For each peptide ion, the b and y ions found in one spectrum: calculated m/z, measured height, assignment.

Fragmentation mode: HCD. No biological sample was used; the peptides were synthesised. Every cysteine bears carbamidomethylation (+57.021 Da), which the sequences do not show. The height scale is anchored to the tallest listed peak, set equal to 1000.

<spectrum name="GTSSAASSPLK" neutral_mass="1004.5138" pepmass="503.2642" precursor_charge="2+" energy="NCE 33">
<masses>847.4520 760.4199 673.3879 602.3508 531.3137 444.2816 404.1776 380.7136 357.2496 337.1976 260.1969 246.1084 159.0764 147.1128</masses>
<heights>470 430 630 1000 430 230 30 20 660 20 60 40 270 270</heights>
<label>"y9" "y8" "y7" "y6" "y5" "y4" "b5" "y8^2+" "y3" "y7^2+" "y2" "b3" "b2" "y1"</label>
</spectrum>

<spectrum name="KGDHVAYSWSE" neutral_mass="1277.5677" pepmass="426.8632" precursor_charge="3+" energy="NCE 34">
<masses>858.4105 771.3784 608.3151 537.2780 522.7485 438.2096 429.7089 386.1928 304.6612 301.1506 269.1426 235.0925 219.6084 148.0604</masses>
<heights>170 110 210 140 10 220 70 60 120 20 80 380 10 1000</heights>
<label>"b8" "b7" "b6" "b5" "b9^2+" "b4" "b8^2+" "b7^2+" "b6^2+" "b3" "b5^2+" "y2" "b4^2+" "y1"</label>
</spectrum>

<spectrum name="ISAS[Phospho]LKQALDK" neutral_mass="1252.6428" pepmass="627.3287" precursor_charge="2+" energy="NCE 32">
<masses>1140.5660 1107.5446 1053.5341 992.5176 982.4969 879.4335 815.4985 808.3964 702.4145 574.3195 570.7867 491.7521 446.2609 408.2529 375.2238 262.1397 201.1234 147.1128</masses>
<heights>90 50 60 70 90 150 470 70 750 540 570 110 320 110 220 1000 570 770</heights>
<label>"y10" "b10" "y9" "b9" "y8" "b8" "y7" "b7" "y6" "y5" "y10^2+" "y8^2+" "y4" "y7^2+" "y3" "y2" "b2" "y1"</label>
</spectrum>

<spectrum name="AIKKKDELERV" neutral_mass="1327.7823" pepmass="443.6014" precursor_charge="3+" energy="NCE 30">
<masses>1016.5735 888.4785 760.3835 645.3566 629.3799 572.8379 516.3140 508.7904 463.7871 444.7429 407.2451 403.2299 342.7238 285.2103 274.1874 185.1284</masses>
<heights>50 140 120 120 140 1000 100 260 30 50 50 120 60 40 30 80</heights>
<label>"y8" "y7" "y6" "y5" "y10^2+" "y9^2+" "y4" "y8^2+" "b8^2+" "y7^2+" "b7^2+" "y3" "b6^2+" "b5^2+" "y2" "b2"</label>
</spectrum>

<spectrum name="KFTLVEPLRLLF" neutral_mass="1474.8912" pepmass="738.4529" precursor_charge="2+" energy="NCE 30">
<masses>1347.8035 1200.7351 1099.6874 986.6033 887.5349 758.4923 718.4134 655.9134 599.3713 589.3708 548.3555 542.8293 490.3024 377.2183 279.1703 276.1707 166.0863</masses>
<heights>517 988 483 965 1000 965 161 368 161 276 46 103 230 161 46 391 184</heights>
<label>"y11" "y10" "y9" "y8" "y7" "y6" "b6" "b11^2+" "b10^2+" "b5" "y4" "b9^2+" "b4" "b3" "y2" "b2" "y1"</label>
</spectrum>

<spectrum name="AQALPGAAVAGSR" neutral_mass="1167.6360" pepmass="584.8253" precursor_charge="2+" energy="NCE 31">
<masses>969.5476 898.5105 785.4265 688.3737 560.3151 489.2780 449.7589 393.2169 390.2096 384.2242 271.1401 200.1030 175.1190</masses>
<heights>130 50 1000 40 20 20 30 100 20 70 640 270 30</heights>
<label>"y11" "y10" "y9" "y8" "y6" "y5" "y10^2+" "y9^2+" "y4" "b4" "b3" "b2" "y1"</label>
</spectrum>

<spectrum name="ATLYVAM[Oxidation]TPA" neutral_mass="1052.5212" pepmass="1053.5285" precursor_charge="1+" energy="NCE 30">
<masses>766.3804 619.3450 605.2963 548.3079 449.2395 288.1554 286.1761 187.1077 173.0921</masses>
<heights>197 500 136 697 1000 530 439 1000 121</heights>
<label>"b7" "b6" "y6" "b5" "b4" "y3" "b3" "y2" "b2"</label>
</spectrum>

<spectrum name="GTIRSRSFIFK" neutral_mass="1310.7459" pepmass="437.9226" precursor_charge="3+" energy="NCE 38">
<masses>1018.5792 905.4952 758.4268 583.3275 554.3337 515.2936 509.7932 453.2512 428.2616 407.2653 379.7170 336.2010 294.1812 159.0764 147.1128</masses>
<heights>50 140 20 130 30 30 270 1000 70 20 800 400 190 90 430</heights>
<label>"b9" "b8" "b7" "b10^2+" "y4" "b5" "b9^2+" "b8^2+" "b4" "y3" "b7^2+" "b6^2+" "y2" "b2" "y1"</label>
</spectrum>

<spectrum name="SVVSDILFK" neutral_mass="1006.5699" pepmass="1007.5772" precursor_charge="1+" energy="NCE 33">
<masses>920.5452 861.4716 821.4767 722.4083 714.4033 635.3763 601.3192 520.3494 488.2351 407.2653 373.2082 294.1812 286.1761 187.1077 147.1128</masses>
<heights>10 30 150 260 150 120 570 360 1000 610 100 460 410 390 160</heights>
<label>"y8" "b8" "y7" "y6" "b7" "y5" "b6" "y4" "b5" "y3" "b4" "y2" "b3" "b2" "y1"</label>
</spectrum>

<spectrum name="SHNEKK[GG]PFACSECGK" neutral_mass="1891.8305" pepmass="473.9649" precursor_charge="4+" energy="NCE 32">
<masses>1055.4285 958.3757 838.4166 811.3073 740.2702 700.8224 657.3064 596.2787 580.2396 577.2911 541.7725 528.2179 493.2075 468.2383 468.1837 438.5400 419.7119 385.1965 370.6387 364.1649 361.5174 339.1411 290.6234 225.0982 204.1343 147.1128</masses>
<heights>20 20 50 100 330 20 50 70 1000 370 220 40 300 30 120 20 140 90 80 710 30 90 30 670 230 70</heights>
<label>"y9" "y8" "b6" "y7" "y6" "b11^2+" "b10^2+" "b5" "y5" "b9^2+" "b8^2+" "y9^2+" "y4" "b7^2+" "b4" "b10^3+" "b6^2+" "b9^3+" "y6^2+" "y3" "b8^3+" "b3" "y5^2+" "b2" "y2" "y1"</label>
</spectrum>

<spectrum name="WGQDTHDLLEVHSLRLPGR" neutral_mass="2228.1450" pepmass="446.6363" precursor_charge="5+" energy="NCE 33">
<masses>821.4628 752.9333 695.4199 638.8779 620.0025 582.3358 581.6602 547.9777 517.8145 468.2803 442.2773 426.2543 399.7509 356.2348 345.5454 329.1932 312.5226 232.1404 175.1190</masses>
<heights>30 330 230 450 90 750 30 220 500 1000 90 30 890 110 40 200 450 20 280</heights>
<label>"y14^2+" "y13^2+" "y12^2+" "y11^2+" "y16^3+" "y10^2+" "y15^3+" "y14^3+" "y9^2+" "y8^2+" "y4" "y11^3+" "y7^2+" "y6^2+" "y9^3+" "y3" "y8^3+" "y2" "y1"</label>
</spectrum>

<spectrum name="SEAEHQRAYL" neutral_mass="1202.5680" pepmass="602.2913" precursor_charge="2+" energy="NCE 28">
<masses>1072.4806 987.5007 916.4636 909.4173 838.3802 787.4210 682.2791 650.3621 558.7753 554.2205 536.7440 522.3035 494.2540 458.7354 455.2123 419.6937 417.1616 394.2141 366.2024 295.1652 288.1190 217.0819 132.1019</masses>
<heights>30 380 250 160 60 640 120 530 120 210 1000 240 750 130 590 240 100 360 10 140 250 420 30</heights>
<label>"b9" "y8" "y7" "b8" "b7" "y6" "b6" "y5" "y9^2+" "b5" "b9^2+" "y4" "y8^2+" "y7^2+" "b8^2+" "b7^2+" "b4" "y6^2+" "y3" "y2" "b3" "b2" "y1"</label>
</spectrum>